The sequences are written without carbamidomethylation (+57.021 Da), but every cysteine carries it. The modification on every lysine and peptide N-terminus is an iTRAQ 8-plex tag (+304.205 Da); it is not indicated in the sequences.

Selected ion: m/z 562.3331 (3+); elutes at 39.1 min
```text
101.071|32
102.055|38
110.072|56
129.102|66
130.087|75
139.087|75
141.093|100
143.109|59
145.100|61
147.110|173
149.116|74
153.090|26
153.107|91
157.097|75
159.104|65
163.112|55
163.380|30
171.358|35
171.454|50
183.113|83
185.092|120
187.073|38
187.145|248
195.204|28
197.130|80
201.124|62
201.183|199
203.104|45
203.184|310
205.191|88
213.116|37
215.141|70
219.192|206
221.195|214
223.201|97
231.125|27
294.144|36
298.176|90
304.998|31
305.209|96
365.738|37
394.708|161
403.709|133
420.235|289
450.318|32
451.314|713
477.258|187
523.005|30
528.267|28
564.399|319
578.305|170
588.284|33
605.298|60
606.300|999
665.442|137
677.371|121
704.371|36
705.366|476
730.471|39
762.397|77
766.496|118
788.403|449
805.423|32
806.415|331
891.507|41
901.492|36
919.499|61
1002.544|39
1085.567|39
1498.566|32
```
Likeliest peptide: DGEVTLTTLK
Est. probability: 99%
Formula: C60[13C]14H129N17[15N]2O24
Bond coverage: 9 of 9
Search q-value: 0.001
Measured neutral mass: 1683.977 Da
Stretches of unproven order: none
Annotation: imm(E) (102.055), internal VT-H2O (183.113), internal VT (201.124), tag ion (305.209), b1 (420.235), y1 (451.314), b2 (477.258), y2 (564.399), a3 (578.305), b3-H2O (588.284), b3 (606.300), y3 (665.442), a4 (677.371), b4 (705.366), y4 (766.496), b5-H2O (788.403), b5 (806.415), a6 (891.507), b6-H2O (901.492), b6 (919.499), b7-H2O (1002.544)

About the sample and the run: The sample was sourced from Capra hircus. Protein digestion was performed with trypsin. Source instrument: Q Exactive HF.